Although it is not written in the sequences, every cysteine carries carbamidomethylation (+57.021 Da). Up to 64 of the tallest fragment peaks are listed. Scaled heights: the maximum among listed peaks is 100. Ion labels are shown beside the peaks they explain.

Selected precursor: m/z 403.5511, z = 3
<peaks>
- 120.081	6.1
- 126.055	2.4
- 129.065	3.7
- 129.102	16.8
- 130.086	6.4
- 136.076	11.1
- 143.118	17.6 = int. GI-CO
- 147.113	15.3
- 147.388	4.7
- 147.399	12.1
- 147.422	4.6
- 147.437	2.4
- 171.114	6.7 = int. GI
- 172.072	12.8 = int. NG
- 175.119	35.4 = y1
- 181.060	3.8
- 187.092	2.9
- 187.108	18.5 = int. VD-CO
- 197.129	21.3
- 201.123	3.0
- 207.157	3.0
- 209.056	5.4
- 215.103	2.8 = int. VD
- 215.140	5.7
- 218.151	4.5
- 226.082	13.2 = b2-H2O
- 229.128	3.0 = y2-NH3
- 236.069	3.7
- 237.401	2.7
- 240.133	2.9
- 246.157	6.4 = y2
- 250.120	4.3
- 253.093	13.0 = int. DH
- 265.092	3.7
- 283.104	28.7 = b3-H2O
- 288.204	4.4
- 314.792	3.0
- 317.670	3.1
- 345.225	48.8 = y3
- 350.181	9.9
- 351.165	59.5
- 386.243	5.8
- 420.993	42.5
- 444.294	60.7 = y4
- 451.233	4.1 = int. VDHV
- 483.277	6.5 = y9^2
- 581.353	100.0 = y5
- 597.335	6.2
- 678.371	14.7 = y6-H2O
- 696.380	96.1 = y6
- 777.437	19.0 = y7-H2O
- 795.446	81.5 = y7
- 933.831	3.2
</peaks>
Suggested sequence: ENGIVDHVVAR (very high, 99%)
Modified residues: none
Monoisotopic mass: 1207.6309 Da
Protein match: PIN2/TERF1-interacting telomerase inhibitor 1-like (LOC113499369, A0A7E5W5Y4)
Neutral mass: 1207.631 Da
Order not shown by the fragments: E1-N2, G3-I4

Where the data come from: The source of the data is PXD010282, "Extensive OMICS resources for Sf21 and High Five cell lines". The study's record names Spodoptera frugiperda and Trichoplusia ni. The sample: strain: High Five; material: cells; extract: tryptic peptides, high pH reversed-phase prefractionated; method: MaxQuant Andromeda peak list, HCD FTMS. Protease used: trypsin. Fragment m/z values are singly charged equivalents where a charge could be assigned, and as recorded otherwise.